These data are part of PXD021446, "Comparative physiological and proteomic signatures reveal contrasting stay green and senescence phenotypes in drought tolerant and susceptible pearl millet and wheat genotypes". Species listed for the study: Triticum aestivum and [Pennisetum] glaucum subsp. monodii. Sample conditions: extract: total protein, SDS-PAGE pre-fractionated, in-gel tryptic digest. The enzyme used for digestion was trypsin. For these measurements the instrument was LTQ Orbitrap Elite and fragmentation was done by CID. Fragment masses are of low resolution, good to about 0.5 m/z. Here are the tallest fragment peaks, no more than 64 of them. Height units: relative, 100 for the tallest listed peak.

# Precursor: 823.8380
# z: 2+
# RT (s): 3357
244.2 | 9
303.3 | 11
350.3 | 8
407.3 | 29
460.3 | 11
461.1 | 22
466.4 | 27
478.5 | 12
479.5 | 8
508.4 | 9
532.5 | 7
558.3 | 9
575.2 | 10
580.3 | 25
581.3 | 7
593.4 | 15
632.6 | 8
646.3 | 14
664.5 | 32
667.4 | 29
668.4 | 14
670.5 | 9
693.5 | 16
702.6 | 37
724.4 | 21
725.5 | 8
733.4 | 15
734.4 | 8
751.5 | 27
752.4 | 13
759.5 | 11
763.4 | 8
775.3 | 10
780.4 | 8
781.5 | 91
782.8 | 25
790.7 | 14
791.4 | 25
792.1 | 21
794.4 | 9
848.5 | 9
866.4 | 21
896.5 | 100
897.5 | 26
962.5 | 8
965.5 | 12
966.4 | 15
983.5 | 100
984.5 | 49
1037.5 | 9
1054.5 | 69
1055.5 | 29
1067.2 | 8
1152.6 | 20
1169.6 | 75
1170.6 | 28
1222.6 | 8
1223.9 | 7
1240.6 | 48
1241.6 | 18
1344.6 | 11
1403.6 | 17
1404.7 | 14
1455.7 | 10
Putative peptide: DQYADASDGGSNYQR 99%
Modifications: none
Formula: C66H95N21O29
Calculated monoisotopic mass: 1645.6605 Da
Precursor mass error: +0.6 ppm
Intensity explained: 78%
Bonds covered: 12 of 14
Stretches of unproven order: D1-Q2, Q14-R15
Identified fragments: b2 = 244.2 | y2 = 303.3 | b3 = 407.3 | b4-H2O = 460.3 | y3 = 466.4 | b4 = 478.5 | y4 = 580.3 | y4+i = 581.3 | b5 = 593.4 | b6-H2O = 646.3 | b6 = 664.5 | y5 = 667.4 | y5+i = 668.4 | y13²⁺ = 702.6 | y6 = 724.4 | y6+i = 725.5 | b7-H2O = 733.4 | b7 = 751.5 | b7+i = 752.4 | y7-H2O = 763.4 | y7 = 781.5 | b8-H2O = 848.5 | b8 = 866.4 | y8 = 896.5 | y8+i = 897.5 | b10-H2O = 962.5 | y9-H2O = 965.5 | y9 = 983.5 | y9+i = 984.5 | y10 = 1054.5 | y10+i = 1055.5 | y11 = 1169.6 | y11+i = 1170.6 | y12 = 1240.6 | y12+i = 1241.6 | b13 = 1344.6 | y13 = 1403.6 | y13+i = 1404.7 | b14-NH3 = 1455.7